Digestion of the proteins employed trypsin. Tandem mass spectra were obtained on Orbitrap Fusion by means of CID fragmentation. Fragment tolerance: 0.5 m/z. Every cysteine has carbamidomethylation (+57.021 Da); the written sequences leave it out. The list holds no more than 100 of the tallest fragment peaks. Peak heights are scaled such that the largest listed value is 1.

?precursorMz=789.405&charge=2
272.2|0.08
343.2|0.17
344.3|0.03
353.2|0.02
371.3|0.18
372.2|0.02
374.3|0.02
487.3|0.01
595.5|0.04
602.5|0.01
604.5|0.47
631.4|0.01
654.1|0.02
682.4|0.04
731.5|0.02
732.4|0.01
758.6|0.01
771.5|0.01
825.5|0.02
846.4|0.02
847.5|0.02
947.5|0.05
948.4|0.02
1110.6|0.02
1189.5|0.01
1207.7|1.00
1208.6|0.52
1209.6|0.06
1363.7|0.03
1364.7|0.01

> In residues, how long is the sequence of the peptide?
Its length is 15 residues.

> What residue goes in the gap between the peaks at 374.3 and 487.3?
Observed difference: 113.0. Matching residue: leucine or isoleucine (L/I). Residue mass: 113.1.

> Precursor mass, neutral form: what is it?
Neutral mass = 2 × (m/z − 1.00728) = 1576.795 Da.

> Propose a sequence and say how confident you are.
TLGVPYTDEDIAGAR
Conf.: 99%

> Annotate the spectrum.
* 272.2 = b(3)
* 343.2 = a(4)
* 371.3 = b(4)
* 372.2 = b(4) 13C
* 374.3 = y(4)
* 487.3 = y(5)
* 595.5 = y(11)-H2O++
* 604.5 = y(11)++
* 631.4 = b(6)
* 654.1 = y(12)++
* 682.4 = y(13)++
* 846.4 = y(8)
* 947.5 = y(9)
* 948.4 = y(9) 13C
* 1207.7 = y(11)
* 1208.6 = y(11) 13C
* 1363.7 = y(13)
* 1364.7 = y(13) 13C

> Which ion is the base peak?
That peak, m/z 1207.7, is y(11): the last 11 residues (PYTDEDIAGAR), charge 1+.

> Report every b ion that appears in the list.
b3, b4 and b6.

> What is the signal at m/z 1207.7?
At m/z 1207.7 the ion is y(11), which denotes the last 11 residues (PYTDEDIAGAR), charge 1+.

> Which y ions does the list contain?
y4, y5, y8, y9, y11, y12 and y13.